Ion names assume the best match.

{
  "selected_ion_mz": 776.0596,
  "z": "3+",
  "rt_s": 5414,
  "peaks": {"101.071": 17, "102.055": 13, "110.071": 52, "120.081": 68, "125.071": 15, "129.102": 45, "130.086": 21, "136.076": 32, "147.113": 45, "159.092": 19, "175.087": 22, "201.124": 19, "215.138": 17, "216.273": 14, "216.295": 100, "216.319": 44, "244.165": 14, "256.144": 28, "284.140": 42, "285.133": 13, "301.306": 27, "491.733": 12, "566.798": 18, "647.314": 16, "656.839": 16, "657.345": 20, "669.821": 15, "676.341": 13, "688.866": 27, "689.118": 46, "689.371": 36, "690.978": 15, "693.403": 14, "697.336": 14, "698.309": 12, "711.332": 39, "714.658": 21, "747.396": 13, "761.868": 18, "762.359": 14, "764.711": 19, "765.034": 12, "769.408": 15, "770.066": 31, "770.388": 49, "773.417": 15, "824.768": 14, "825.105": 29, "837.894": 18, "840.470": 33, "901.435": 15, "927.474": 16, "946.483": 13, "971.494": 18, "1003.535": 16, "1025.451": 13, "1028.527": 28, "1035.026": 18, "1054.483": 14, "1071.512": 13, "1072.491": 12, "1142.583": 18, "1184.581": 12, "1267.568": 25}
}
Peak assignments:
101.07,a1
102.06,imm E
120.08,imm F
129.10,y1-H2O
130.09,y1-NH3
136.08,imm Y
147.11,y1
491.73,b9-H2O 2+
669.82,b13-NH3 2+
693.40,y5
769.41,y13-NH3 2+
770.07,p-H2O 3+
770.39,p-NH3 3+
840.47,y6
971.49,y7
1028.53,y8
1035.03,y18 2+
1054.48,b10-NH3
1071.51,b10
1142.58,y9
1184.58,b11
First choice: QESAERAIDALNGMFLNYRK - 90%
Precursor error: +1.5 ppm | Matched intensity: 35% | Bonds covered: 8 of 19 | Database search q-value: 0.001 | Protein match: Poly(A) binding protein, cytoplasmic 1-like 2A (Pabpc1l2a, A0ABA7IW68) | Precursor neutral mass: 2325.157 Da

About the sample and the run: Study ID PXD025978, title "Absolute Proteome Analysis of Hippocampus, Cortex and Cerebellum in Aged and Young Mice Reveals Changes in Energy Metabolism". Sampled organism(s): Mus musculus. Conditions of this sample: strain: C57BL/10J; extract: SDS lysate, MED FASP LysC and trypsin digest. Proteins were proteolysed with trypsin. These are HCD spectra acquired on Q Exactive HF.